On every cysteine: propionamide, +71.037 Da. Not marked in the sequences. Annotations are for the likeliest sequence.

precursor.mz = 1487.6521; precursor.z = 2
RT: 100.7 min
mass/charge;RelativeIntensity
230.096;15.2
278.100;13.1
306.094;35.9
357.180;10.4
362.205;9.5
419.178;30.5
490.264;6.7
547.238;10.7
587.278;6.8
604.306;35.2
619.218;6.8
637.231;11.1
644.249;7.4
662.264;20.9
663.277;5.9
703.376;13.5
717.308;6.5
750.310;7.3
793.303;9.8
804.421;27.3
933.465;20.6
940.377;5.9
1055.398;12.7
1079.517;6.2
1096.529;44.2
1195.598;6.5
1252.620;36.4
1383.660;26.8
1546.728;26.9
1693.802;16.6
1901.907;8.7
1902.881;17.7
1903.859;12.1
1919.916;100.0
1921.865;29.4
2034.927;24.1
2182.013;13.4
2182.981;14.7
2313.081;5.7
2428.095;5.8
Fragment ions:
1919.916: y16+
1096.529: y9+
1252.620: y11+
306.094: b2+
604.306: y5+
419.178: b3+
804.421: y7+
1546.728: y13+
1383.660: y12+
2034.927: y17+
662.264: b5+
933.465: y8+
1902.881: y16-NH3+
1693.802: y14+
703.376: y6+
2182.013: y18+
278.100: a2+
1055.398: b8+
547.238: b4+
357.180: internal IQD
793.303: b6+
362.205: y3+
644.249: b5-H2O+
587.278: y5-NH3+
490.264: y4+
1195.598: y10+
1079.517: y9-NH3+
940.377: b7+
Best match: CMIQDMFDPEFYMGVYETVNQNTK
Confidence: 99%
PTMs: only the fixed ones; Formula: C130H192N30O42S4; Theoretical neutral mass: 2973.2693 Da; Intensity explained: 82%; Backbone bonds with an ion: 19 of 23; Taxon: Homo sapiens; Order not shown by the fragments: C1-M2, P9-E10, N22-K24

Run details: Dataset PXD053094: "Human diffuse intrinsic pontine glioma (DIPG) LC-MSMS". Organism: Homo sapiens. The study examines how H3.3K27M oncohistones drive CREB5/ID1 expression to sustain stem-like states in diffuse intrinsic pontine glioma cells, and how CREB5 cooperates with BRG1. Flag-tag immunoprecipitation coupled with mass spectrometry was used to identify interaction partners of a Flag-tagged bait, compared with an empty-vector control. Enzyme: trypsin. Precursors were fragmented using HCD; instrument: Q Exactive HF.